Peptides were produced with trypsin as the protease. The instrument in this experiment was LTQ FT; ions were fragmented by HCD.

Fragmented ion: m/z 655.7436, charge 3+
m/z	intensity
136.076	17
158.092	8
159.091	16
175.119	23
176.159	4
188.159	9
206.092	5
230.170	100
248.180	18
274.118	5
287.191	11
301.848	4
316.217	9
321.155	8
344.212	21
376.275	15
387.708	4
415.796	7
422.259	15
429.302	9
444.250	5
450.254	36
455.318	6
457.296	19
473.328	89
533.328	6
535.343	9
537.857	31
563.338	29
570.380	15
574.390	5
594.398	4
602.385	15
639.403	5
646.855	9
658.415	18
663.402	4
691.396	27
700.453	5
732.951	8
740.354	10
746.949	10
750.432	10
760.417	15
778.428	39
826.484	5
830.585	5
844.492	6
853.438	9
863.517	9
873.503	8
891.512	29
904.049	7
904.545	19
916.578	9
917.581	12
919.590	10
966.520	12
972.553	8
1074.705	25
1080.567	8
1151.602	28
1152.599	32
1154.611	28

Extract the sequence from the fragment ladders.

Precursor: m/z 655.7436; charge: 3+; neutral mass: 1964.209 Da.

y series, read from the C-terminus, starting from water plus a proton (19.018):
y1 376.275: +357.257 = K(+229.16)
y2 473.328: +97.053 = P
y3 830.585: +357.257 = K(+229.16)
y5 1074.705: +244.120 = a gap that could be F + P, or L/I + M
Taking the last y ion from MH+ leaves 890.51 = a gap, left open

b series, reading in from the N-terminus, initial value a proton (1.007):
b1 287.191: +286.184 = G with the terminal +229.16
b2 450.254: +163.063 = Y
b3 563.338: +113.084 = L/I
b4 691.396: +128.058 = Q
b5 778.428: +87.032 = S
b6 891.512: +113.084 = L/I

These steps get as far as (tmt)-GYLQSL[244.120]K(tmt)PK(tmt), leaving the gaps open. I and L are not distinguished.

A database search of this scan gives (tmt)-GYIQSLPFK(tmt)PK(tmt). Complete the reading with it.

The gap of 244.120 is PF, calculated 244.121.
Its calculated mass is 1964.207 Da, and the precursor gives 1964.209.

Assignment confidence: 99%
Peak identities: 136.08 immonium Y, 230.17 whole tag, 287.19 b1, 376.28 y1, 415.80 y3++, 422.26 a2, 450.25 b2, 455.32 y2-H2O, 473.33 y2, 535.34 a3, 537.86 y5++, 563.34 b3, 594.40 y6++, 602.39 internal PFK(tmt), 663.40 a4, 691.40 b4, 746.95 b9++, 750.43 a5, 760.42 b5-H2O, 778.43 b5, 830.59 y3, 863.52 a6, 873.50 b6-H2O, 891.51 b6, 1074.71 y5